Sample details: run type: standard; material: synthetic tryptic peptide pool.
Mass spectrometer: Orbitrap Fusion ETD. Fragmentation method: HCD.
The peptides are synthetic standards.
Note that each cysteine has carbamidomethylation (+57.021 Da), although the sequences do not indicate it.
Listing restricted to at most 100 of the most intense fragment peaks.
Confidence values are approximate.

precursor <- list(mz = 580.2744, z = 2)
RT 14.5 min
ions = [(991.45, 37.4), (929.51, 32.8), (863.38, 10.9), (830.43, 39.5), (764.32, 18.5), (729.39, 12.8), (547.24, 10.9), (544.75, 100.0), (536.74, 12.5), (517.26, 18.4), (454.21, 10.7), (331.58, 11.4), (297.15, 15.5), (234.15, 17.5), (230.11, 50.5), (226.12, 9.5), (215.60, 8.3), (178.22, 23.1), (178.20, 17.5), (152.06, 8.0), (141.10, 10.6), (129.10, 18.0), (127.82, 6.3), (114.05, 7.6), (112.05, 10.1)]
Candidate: APGAVCSPGESK
ID confidence: very high
Elemental formula: C47H78N14O18S
Precursor mass error: +0.3 ppm
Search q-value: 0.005
Cleavage: one end was not made by the enzyme
Order taken from the database: C6-S7, P8-E10, S11-K12
Peak identities: 129.10 (y1-H2O+), 141.10 (a2+), 226.12 (b3+), 234.15 (y2+), 297.15 (b4+), 517.26 (y5+), 544.75 (y11++), 764.32 (y7+), 863.38 (y8+), 991.45 (y10+)